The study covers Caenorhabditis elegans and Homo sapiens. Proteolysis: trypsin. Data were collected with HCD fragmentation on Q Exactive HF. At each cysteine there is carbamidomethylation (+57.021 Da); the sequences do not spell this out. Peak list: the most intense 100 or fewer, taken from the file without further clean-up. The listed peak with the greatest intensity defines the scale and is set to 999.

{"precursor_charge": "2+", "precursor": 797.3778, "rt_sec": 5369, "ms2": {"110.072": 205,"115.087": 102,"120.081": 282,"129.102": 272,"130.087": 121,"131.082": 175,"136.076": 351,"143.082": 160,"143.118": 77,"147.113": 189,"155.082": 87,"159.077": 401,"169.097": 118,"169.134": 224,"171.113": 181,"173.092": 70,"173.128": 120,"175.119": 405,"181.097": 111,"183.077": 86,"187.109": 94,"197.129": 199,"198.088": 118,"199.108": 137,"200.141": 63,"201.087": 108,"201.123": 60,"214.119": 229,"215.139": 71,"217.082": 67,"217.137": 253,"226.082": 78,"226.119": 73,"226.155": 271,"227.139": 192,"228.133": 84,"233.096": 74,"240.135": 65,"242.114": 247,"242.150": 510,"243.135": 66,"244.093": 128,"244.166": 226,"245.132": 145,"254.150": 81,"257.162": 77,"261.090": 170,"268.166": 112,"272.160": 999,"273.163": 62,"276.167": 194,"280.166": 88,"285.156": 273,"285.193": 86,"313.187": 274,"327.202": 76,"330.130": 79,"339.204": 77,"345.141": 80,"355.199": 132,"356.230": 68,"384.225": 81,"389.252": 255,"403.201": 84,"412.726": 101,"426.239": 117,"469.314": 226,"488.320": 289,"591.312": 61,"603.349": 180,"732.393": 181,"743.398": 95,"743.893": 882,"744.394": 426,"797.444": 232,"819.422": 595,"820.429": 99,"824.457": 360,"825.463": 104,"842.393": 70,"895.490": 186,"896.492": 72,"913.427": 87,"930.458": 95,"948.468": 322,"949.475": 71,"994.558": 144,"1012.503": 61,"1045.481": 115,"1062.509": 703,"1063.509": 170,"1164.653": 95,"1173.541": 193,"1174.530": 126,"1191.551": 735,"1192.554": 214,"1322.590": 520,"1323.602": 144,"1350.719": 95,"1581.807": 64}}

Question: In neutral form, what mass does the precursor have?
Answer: 1592.741 Da. Working: subtract the proton mass 1.00728 from the m/z, then multiply by 2.

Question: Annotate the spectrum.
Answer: 131.08 [a2+], 159.08 [b2+], 175.12 [y1+], 244.17 [a3+], 254.15 [b3-H2O+], 272.16 [b3+], 273.16 [b3+ isotope], 276.17 [y2+], 389.25 [y3+], 403.20 [b4+], 488.32 [y4+], 603.35 [y5+], 732.39 [y6+], 819.42 [y7+], 820.43 [y7+ isotope], 930.46 [y8-H2O+], 948.47 [y8+], 949.48 [y8+ isotope], 1045.48 [y9-NH3+], 1062.51 [y9+], 1063.51 [y9+ isotope], 1173.54 [y10-H2O+], 1174.53 [y10-NH3+], 1191.55 [y10+], 1192.55 [y10+ isotope], 1322.59 [y11+], 1323.60 [y11+ isotope]

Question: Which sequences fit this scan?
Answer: SALMENESEDVLTR - confident

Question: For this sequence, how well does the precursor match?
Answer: The mass error is +3.7 ppm, as the calculated m/z is 797.3749.

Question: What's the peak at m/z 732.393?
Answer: The peak at m/z 732.393 comes from y6+, that is, the last 6 residues (EDVLTR), charge 1+.

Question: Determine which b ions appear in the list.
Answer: b2, b3 and b4.

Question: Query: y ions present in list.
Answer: y1, y2, y3, y4, y5, y6, y7, y8, y9, y10 and y11.